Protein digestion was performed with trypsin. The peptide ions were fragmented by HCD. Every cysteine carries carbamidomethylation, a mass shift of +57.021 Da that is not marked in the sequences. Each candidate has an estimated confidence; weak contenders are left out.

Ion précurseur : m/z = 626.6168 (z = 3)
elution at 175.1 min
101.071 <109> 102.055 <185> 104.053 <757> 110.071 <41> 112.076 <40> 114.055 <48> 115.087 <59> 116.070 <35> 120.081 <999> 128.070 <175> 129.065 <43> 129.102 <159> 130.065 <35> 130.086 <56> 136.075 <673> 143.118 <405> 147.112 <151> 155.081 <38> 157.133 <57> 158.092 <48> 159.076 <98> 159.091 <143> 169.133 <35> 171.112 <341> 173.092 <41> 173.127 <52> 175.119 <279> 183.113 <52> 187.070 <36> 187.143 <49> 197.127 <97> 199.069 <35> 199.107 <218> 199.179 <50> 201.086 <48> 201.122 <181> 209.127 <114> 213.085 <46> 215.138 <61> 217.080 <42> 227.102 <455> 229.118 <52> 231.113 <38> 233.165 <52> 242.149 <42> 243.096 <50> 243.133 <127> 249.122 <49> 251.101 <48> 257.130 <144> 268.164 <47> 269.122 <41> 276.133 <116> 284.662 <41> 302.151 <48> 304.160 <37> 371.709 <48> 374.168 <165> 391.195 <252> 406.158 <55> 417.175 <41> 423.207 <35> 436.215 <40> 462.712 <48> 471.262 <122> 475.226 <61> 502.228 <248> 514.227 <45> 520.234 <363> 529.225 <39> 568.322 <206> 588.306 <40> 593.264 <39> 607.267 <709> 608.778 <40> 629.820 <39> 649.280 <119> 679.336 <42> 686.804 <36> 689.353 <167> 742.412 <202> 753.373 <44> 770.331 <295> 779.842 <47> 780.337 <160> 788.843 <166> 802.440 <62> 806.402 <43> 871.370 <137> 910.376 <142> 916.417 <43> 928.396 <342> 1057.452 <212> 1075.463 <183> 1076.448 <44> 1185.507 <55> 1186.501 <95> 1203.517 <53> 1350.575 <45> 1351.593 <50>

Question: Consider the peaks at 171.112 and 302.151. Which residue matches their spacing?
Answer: Difference 131.039, in line with methionine (M) (residue mass 131.040).

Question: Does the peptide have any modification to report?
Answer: No, there is none to report.

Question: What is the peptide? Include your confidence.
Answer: GLMPEFQFGTYSESER
Confidence: 0.99

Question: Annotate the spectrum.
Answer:
101.071 Q immonium
102.055 E immonium
104.053 M immonium
120.081 F immonium
136.075 Y immonium
143.118 a2
158.092 y1-NH3
159.076 GT internal
171.112 b2
175.119 y1
199.069 SE-H2O internal
199.107 PE-CO internal
217.080 SE internal
227.102 PE internal
251.101 YS internal
276.133 FQ internal
302.151 b3
304.160 y2
374.168 y3-NH3
391.195 y3
502.228 y4-H2O
520.234 y4
529.225 y9-H2O²⁺
593.264 y10-H2O²⁺
607.267 y5
770.331 y6
779.842 y13-H2O²⁺
780.337 y13-NH3²⁺
788.843 y13²⁺
871.370 y7
910.376 y8-H2O
928.396 y8
1057.452 y9-H2O
1075.463 y9
1185.507 y10-H2O
1186.501 y10-NH3
1203.517 y10
1350.575 y11